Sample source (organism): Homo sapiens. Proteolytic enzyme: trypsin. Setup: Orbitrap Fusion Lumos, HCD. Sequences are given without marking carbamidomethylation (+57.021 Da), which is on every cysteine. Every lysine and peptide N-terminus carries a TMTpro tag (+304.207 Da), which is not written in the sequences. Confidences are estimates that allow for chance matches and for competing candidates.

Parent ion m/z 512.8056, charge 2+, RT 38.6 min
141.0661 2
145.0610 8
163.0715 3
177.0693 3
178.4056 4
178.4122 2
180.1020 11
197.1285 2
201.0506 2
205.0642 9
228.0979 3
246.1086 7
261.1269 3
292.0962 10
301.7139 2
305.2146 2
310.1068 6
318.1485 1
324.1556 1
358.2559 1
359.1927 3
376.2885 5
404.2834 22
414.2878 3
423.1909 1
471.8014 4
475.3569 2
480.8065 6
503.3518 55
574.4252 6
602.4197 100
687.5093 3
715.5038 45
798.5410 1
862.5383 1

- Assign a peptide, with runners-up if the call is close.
  VVVLM[Oxidation]GS
P(correct): 99%

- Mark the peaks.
  602.4197 -> b(3) | 503.3518 -> b(2) | 715.5038 -> b(4) | 404.2834 -> b(1) | 292.0962 -> y(3)-H2O | 205.0642 -> internal-M[Oxidation]G | 145.0610 -> y(2)-H2O | 246.1086 -> y(3)-CH4SO | 480.8065 -> parent-CH4SO^2 | 310.1068 -> y(3) | 574.4252 -> a(3) | 376.2885 -> a(1) | 163.0715 -> y(2) | 687.5093 -> a(4) | 261.1269 -> internal-LM[Oxidation] | 177.0693 -> internal-M[Oxidation]G-CO | 359.1927 -> y(4)-CH4SO | 475.3569 -> a(2) | 305.2146 -> tag ion | 318.1485 -> internal-LM[Oxidation]G | 798.5410 -> b(5)-CH4SO | 862.5383 -> b(5) | 423.1909 -> y(4)

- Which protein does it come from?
  Stalled ribosome sensor GCN1 (GCN1, Q92616), residues 1319 to 1325; it is shared, with other genes numbering 1.